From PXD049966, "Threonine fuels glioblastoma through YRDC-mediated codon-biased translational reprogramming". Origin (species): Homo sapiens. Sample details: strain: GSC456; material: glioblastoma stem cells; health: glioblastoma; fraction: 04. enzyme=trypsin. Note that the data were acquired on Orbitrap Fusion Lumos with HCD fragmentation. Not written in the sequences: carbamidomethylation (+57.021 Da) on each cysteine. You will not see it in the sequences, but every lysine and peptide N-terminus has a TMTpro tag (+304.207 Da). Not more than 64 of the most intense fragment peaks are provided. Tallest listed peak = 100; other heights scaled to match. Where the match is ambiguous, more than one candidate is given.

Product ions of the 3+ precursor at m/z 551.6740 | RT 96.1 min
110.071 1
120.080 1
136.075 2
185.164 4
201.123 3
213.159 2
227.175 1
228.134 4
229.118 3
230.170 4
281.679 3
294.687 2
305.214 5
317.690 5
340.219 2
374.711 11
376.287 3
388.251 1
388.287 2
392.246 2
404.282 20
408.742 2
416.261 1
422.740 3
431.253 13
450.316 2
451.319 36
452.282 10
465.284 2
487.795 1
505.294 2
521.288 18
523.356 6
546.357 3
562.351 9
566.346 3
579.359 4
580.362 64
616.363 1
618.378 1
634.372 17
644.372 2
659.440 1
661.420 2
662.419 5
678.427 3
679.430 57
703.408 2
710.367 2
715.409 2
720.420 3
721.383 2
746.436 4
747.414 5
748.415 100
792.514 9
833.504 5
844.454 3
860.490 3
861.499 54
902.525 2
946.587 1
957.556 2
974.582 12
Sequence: SELNLLVEK - 99%
Molecular formula: C62[13C]14H131N13[15N]4O22 | Theoretical neutral mass: 1652.0006 Da | Intensity explained: 75% | Backbone bonds with an ion: 8 of 8 | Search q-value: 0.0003 | Protein: Microtubule-actin cross-linking factor 1, isoforms 1/2/3/4/5 (MACF1, Q9UPN3) | Position in protein: 1133-1141 | Stretches of unproven order: none
Peaks accounted for: 451.319 y1+, 580.362 y2+, 679.430 y3+, 340.219 y3++, 792.514 y4+, 392.246 b1+, 521.288 b2+, 634.372 b3+, 748.415 b4+, 861.499 b5+, 974.582 b6+, 562.351 y2-H2O+, 281.679 y2-H2O++, 661.420 y3-H2O+, 388.251 y4-NH3++, 616.363 b3-H2O+, 957.556 b6-NH3+, 720.420 a4+, 833.504 a5+, 946.587 a6+, 185.164 internal LV-CO, 201.123 internal VE-CO, 213.159 internal LV, 227.175 internal LL, 228.134 internal LN, 229.118 internal VE, 305.214 cleaved tag